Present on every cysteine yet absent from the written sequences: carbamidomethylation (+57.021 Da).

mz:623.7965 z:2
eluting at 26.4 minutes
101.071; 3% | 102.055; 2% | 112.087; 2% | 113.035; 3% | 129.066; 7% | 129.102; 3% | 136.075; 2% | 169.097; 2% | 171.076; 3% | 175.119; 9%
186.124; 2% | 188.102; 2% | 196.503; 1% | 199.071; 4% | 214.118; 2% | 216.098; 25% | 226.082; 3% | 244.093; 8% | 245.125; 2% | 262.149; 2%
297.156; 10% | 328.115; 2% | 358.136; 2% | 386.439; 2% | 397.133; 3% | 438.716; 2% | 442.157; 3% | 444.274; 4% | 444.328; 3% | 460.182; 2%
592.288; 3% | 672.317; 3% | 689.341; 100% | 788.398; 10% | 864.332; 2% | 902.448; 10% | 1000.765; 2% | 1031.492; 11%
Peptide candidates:
1) TNENVPAQMSR [0.99]
PTMs: none | Cleavages seen: 7 of 10 | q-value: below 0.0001 | Measured neutral mass: 1245.578 Da | Order not fixed by the main ion series: T1-N2, A7-M9
Fragment annotation:
689.341	y6
216.098	b2
1031.492	y9
297.156	PAQ internal
902.448	y8
788.398	y7
175.119	y1
244.093	NE internal
199.071	b2-NH3
672.317	y6-NH3
592.288	y5
442.157	b4-NH3
101.071	imm(Q)
226.082	NE-H2O internal
245.125	y2-NH3
188.102	a2
169.097	PA internal
112.087	imm(R-NH3)
328.115	b3-NH3
186.124	NV-CO internal
358.136	NEN internal
214.118	NV internal
262.149	y2
102.055	imm(E)

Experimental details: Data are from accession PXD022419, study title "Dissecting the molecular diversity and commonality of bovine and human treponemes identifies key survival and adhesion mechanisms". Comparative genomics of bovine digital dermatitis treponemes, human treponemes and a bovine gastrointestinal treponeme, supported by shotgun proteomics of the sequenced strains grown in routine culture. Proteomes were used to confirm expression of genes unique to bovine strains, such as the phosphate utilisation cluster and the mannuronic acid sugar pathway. Digest: trypsin. MS used: Q Exactive.